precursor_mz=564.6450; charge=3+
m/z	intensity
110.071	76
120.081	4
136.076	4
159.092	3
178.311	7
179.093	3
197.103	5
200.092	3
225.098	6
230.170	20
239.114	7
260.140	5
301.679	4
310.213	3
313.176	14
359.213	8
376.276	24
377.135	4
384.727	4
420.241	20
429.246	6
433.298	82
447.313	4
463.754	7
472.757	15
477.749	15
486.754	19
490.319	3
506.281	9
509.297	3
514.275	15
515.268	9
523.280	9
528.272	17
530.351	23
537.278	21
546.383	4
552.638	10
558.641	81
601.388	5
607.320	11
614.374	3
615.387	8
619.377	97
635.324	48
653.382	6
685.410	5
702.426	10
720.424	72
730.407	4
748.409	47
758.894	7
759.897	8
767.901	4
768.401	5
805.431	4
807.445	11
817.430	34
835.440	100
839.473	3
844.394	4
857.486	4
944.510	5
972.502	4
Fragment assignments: 376.276 is y1+ +K[+229.1629] | 433.298 is y2+ +G | 619.377 is y3+ +W | 720.424 is y4+ +T | 857.486 is y5+ +H | 429.246 is y5++ | 944.510 is y6+ +S | 472.757 is y6++ | 359.213 is b1+ +[+229.1629]-E | 506.281 is b2+ +F | 635.324 is b3+ +E | 748.409 is b4+ +L | 835.440 is b5+ +S | 972.502 is b6+ +H | 486.754 is b6++ | 537.278 is b7++ +T | 301.679 is y3-NH3++ | 839.473 is y5-H2O+ | 420.241 is y5-H2O++ | 463.754 is y6-H2O++ | 817.430 is b5-H2O+ | 477.749 is b6-H2O++ | 528.272 is b7-H2O++ | 807.445 is a5+ | 558.641 is p-H2O+++ | 197.103 is int SH-CO | 225.098 is int SH | 239.114 is int HT | 110.071 is imm H | 120.081 is imm F | 159.092 is imm W | 230.170 is cleaved tag
Proposed sequence: [+229.1629]-EFELSHTWGK[+229.1629] (confidence 0.99)
Monoisotopic mass: 1690.9085 Da; Bonds covered: 9 of 9; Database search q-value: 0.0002; Observed mass: 1690.913 Da; Order taken from the database: none

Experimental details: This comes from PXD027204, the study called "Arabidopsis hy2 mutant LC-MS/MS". organism=Arabidopsis thaliana. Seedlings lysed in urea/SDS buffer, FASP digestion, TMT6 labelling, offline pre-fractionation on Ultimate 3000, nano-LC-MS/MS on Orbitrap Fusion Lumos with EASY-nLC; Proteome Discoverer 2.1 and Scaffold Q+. Proteolytic enzyme: trypsin. Tandem mass spectra were obtained on Orbitrap Fusion Lumos by means of HCD fragmentation.